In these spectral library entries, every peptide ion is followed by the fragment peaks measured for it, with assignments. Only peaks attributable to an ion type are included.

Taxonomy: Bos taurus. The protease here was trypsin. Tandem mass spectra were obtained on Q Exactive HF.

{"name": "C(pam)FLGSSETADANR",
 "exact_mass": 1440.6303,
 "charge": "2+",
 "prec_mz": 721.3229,
 "peakList": [[147.060,17,"a1"],[175.117,18,"y1"],[294.126,100,"a2"],[322.120,83,"b2"],[360.196,22,"y3"],[435.209,23,"b3"],[495.709,15,"y10-NH3^2"],[863.384,27,"y8"],[950.410,24,"y9"],[1007.435,98,"y10"],[1120.517,63,"y11"]]}
Confidence in the match: 99%

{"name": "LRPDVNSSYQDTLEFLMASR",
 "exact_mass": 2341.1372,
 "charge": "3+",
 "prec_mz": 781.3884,
 "peakList": [[175.120,40,"y1"],[187.145,16,"int(TL-CO)"],[213.088,15,"int(PD)"],[215.140,20,"int(TL)"],[216.100,12,"int(QD-CO)"],[243.134,22,"int(LE)"],[244.094,13,"int(QD)"],[253.167,23,"b2-NH3"],[262.151,15,"y2"],[333.190,26,"y3"],[348.197,13,"b6^2"],[464.232,42,"y4"],[577.316,37,"y5"],[581.342,19,"b5"],[680.328,13,"b12-NH3^2"],[724.383,54,"y6"],[764.393,13,"b7-H2O"],[851.445,36,"b8-H2O"],[853.420,100,"y7"],[869.464,28,"b8"],[966.514,33,"y8"],[1004.521,14,"a9"],[1032.511,33,"b9"],[1050.524,14,"y9-NH3"],[1067.573,24,"y9"],[1160.582,25,"b10"],[1182.597,33,"y10"],[1275.600,17,"b11"]]}
Confidence in the match: 99%

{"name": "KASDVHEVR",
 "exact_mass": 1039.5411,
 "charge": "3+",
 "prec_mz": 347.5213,
 "peakList": [[84.045,13,"imm. E-H2O"],[84.081,100,"imm. K-NH3"],[88.040,3,"imm. D"],[101.108,3,"a1"],[102.056,5,"imm. E"],[110.072,34,"imm. H"],[112.087,5,"imm. R-NH3"],[158.093,4,"y1-NH3"],[175.119,38,"y1"],[183.114,3,"b2-NH3"],[200.140,4,"b2"],[256.093,3,"int(ASD-H2O)"],[270.648,36,"y4^2"],[274.103,9,"int(ASD)"],[274.188,15,"y2"],[320.183,23,"y5^2"],[341.846,11,"p-NH3^3"],[377.695,6,"y6^2"],[385.172,8,"b4-NH3"],[385.221,3,"y3-H2O"],[402.199,7,"b4"],[403.231,23,"y3"],[421.212,11,"y7^2"],[447.727,3,"y8-H2O^2"],[456.730,15,"y8^2"],[540.290,20,"y4"],[639.360,4,"y5"],[754.387,5,"y6"]]}
Confidence in the match: 99%

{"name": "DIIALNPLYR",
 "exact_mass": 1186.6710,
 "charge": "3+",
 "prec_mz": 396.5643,
 "peakList": [[86.097,100,"imm. L/I"],[157.134,12,"int(IA-CO)"],[175.120,12,"y1"],[185.128,24,"int(IA)"],[201.123,82,"a2"],[229.118,20,"b2"],[274.663,15,"y4^2"],[338.182,27,"y2"],[342.203,15,"b3"],[413.240,12,"b4"],[451.264,15,"y3"],[548.318,46,"y4"],[662.370,15,"y5"]]}
Confidence in the match: 99%